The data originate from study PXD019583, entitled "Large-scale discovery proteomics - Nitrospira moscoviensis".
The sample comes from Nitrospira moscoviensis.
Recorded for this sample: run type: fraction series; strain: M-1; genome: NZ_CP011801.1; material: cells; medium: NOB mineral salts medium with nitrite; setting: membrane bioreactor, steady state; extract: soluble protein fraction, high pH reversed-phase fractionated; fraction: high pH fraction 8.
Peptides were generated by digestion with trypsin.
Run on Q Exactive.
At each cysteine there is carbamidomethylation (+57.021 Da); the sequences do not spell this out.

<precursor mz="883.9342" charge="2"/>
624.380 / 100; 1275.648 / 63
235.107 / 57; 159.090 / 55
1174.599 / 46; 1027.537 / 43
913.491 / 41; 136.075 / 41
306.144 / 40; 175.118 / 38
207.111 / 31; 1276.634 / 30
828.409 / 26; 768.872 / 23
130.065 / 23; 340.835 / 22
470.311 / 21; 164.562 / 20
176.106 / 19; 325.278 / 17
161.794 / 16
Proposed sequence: YAAWTFNGTMPGPVVR
Match probability: 99%
Formula: C82H119N21O21S
Monoisotopic mass: 1765.8610 Da
Intensity explained: 75%
Cleavages seen: 9 of 15
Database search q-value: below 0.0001
Order not shown by the fragments: Y1-A2, G8-M10, P11-G12, P13-V15
Identified fragments: imm Y 136.075; imm W 159.090; y1 175.118; a2 207.111; b2 235.107; b3 306.144; y4 470.311; y6 624.380; y9 913.491; y10 1027.537; y11 1174.599; y12 1275.648